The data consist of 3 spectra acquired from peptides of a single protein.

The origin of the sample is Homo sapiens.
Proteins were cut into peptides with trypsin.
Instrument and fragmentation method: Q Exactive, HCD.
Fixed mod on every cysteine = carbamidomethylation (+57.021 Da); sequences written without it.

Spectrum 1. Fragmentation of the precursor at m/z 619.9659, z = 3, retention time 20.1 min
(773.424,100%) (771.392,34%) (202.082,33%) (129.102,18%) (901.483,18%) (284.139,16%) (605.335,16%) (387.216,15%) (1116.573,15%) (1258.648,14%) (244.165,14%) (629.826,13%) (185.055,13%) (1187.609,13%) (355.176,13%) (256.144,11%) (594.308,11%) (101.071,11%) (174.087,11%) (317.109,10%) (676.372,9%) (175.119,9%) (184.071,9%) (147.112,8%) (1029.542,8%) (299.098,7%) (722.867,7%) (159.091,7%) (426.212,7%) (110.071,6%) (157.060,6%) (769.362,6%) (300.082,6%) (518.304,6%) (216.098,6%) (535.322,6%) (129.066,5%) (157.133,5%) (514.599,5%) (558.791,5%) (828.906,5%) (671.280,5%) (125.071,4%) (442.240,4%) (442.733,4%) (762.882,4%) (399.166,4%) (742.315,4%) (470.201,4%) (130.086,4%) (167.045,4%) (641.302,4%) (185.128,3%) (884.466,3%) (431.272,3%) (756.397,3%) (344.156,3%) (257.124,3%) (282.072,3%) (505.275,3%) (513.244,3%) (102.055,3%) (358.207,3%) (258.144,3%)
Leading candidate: NSDPWAASQQPASSAGKR
Probability correct: 99%
Annotation: 175.12 [y1], 431.27 [y4], 518.30 [y5], 605.34 [y6], 676.37 [y7], 773.42 [y8], 387.22 [y8^2+], 901.48 [y9], 1029.54 [y10], 1116.57 [y11], 558.79 [y11^2+], 1187.61 [y12], 594.31 [y12^2+], 1258.65 [y13], 629.83 [y13^2+], 722.87 [y14^2+], 771.39 [y15^2+], 514.60 [y15^3+], 828.91 [y16^2+], 202.08 [b2], 317.11 [b3], 671.28 [b6], 742.32 [b7], 756.40 [y8-NH3], 442.24 [y9-H2O^2+], 442.73 [y9-NH3^2+], 762.88 [y15-NH3^2+], 184.07 [b2-H2O], 185.06 [b2-NH3], 299.10 [b3-H2O], 300.08 [b3-NH3], 174.09 [a2], 129.07 [int AG], 216.10 [int SQ], 256.14 [int PW-CO], 257.12 [int QQ], 284.14 [int PW], 344.16 [int SQQ], 355.18 [int PWA], 399.17 [int DPW], 426.21 [int PWAA], 470.20 [int DPWA], 513.24 [int PWAAS], 641.30 [int PWAASQ], 101.07 [Q immonium], 159.09 [W immonium]

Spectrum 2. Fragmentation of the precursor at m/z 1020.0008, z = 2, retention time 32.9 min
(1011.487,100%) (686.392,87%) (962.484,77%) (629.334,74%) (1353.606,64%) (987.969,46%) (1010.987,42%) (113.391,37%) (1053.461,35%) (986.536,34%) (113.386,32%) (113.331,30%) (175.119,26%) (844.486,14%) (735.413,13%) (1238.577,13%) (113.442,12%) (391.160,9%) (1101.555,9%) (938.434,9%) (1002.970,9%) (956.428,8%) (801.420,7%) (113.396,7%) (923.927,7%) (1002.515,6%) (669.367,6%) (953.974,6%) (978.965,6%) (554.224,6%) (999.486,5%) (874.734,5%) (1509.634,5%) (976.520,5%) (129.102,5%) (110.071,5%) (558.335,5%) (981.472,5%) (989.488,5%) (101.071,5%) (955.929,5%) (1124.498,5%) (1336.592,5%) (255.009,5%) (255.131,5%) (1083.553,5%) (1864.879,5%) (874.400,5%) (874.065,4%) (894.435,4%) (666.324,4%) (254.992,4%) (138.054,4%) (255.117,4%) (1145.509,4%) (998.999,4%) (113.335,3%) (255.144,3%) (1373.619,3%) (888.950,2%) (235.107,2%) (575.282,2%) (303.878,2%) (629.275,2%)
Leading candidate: DFQYIDRDGKDQGINVR
Probability correct: 99%
Annotation: 175.12 [y1], 558.34 [y5], 686.39 [y6], 801.42 [y7], 986.54 [y9], 1101.56 [y10], 629.33 [y11^2+], 888.95 [y15^2+], 962.48 [y16^2+], 391.16 [b3], 554.22 [b4], 938.43 [b7], 1053.46 [b8], 1238.58 [b10], 1353.61 [b11], 1864.88 [b16], 669.37 [y6-NH3], 1083.55 [y10-H2O], 953.97 [y16-NH3^2+], 874.40 [b15-H2O^2+], 235.11 [a2], 1010.99 [precursor-H2O^2+], 1011.49 [precursor-NH3^2+], 101.07 [Q immonium]

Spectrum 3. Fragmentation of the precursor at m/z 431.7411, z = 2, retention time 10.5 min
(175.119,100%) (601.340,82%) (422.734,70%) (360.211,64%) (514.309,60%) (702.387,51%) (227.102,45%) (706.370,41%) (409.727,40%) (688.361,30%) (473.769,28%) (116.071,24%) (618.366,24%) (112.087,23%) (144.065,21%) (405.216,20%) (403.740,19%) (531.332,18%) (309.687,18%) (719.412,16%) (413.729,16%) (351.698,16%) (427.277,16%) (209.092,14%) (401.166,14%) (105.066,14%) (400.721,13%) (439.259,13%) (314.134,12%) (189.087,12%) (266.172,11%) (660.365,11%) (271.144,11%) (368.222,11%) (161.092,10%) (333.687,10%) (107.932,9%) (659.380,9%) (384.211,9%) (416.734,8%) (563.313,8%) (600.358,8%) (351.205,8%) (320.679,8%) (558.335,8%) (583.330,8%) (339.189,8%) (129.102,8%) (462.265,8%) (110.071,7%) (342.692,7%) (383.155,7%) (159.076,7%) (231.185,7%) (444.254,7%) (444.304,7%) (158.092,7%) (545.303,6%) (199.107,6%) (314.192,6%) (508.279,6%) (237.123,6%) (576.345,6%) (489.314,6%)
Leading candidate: [Acetyl]-TTSSIRR
Probability correct: 99%
Annotation: 175.12 [y1], 444.30 [y3], 531.33 [y4], 266.17 [y4^2+], 618.37 [y5], 309.69 [y5^2+], 719.41 [y6], 360.21 [y6^2+], 144.07 [b1], 688.36 [b6], 158.09 [y1-NH3], 314.19 [y2-NH3], 427.28 [y3-NH3], 514.31 [y4-NH3], 600.36 [y5-H2O], 601.34 [y5-NH3], 702.39 [y6-NH3], 351.21 [y6-H2O^2+], 351.70 [y6-NH3^2+], 227.10 [b2-H2O], 314.13 [b3-H2O], 401.17 [b4-H2O], 116.07 [a1], 660.37 [a6], 422.73 [precursor-H2O^2+], 161.09 [int TS-CO], 189.09 [int TS], 444.25 [int SSIR], 112.09 [R-NH3 immonium]

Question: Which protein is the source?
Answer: Epsin-2 (EPN2, O95208).

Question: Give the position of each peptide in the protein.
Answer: TTSSIRR (2-8), DFQYIDRDGKDQGINVR (108-124), NSDPWAASQQPASSAGKR (407-424).

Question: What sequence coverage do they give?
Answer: The protein has 641 residues and they cover 42 of them (7%).